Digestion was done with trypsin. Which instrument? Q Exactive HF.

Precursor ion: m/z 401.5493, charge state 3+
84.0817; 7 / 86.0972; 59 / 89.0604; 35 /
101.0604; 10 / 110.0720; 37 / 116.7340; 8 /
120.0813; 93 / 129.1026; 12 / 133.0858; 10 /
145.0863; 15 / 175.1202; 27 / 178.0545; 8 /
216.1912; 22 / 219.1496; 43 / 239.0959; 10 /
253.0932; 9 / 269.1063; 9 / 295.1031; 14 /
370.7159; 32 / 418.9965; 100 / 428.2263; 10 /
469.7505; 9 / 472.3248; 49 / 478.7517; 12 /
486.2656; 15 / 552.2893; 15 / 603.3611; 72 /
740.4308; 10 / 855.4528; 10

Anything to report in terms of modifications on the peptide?
No, there is none to report.

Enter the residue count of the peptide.
A total of 10 residues.

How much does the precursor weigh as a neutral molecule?
The value is 1201.626 Da, the product of (m/z − 1.00728) and 3.

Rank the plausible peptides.
VFTDHMALIR, 99%

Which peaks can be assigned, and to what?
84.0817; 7 none / 86.0972; 59 imm. L/I / 89.0604; 35 none /
101.0604; 10 none / 110.0720; 37 imm. H / 116.7340; 8 none /
120.0813; 93 imm. F / 129.1026; 12 none / 133.0858; 10 none /
145.0863; 15 none / 175.1202; 27 y1 / 178.0545; 8 none /
216.1912; 22 none / 219.1496; 43 a2 / 239.0959; 10 none /
253.0932; 9 internal-DH / 269.1063; 9 internal-HM / 295.1031; 14 none /
370.7159; 32 y6++ / 418.9965; 100 none / 428.2263; 10 y7++ /
469.7505; 9 y8-H2O++ / 472.3248; 49 y4 / 478.7517; 12 y8++ /
486.2656; 15 none / 552.2893; 15 y9++ / 603.3611; 72 y5 /
740.4308; 10 y6 / 855.4528; 10 y7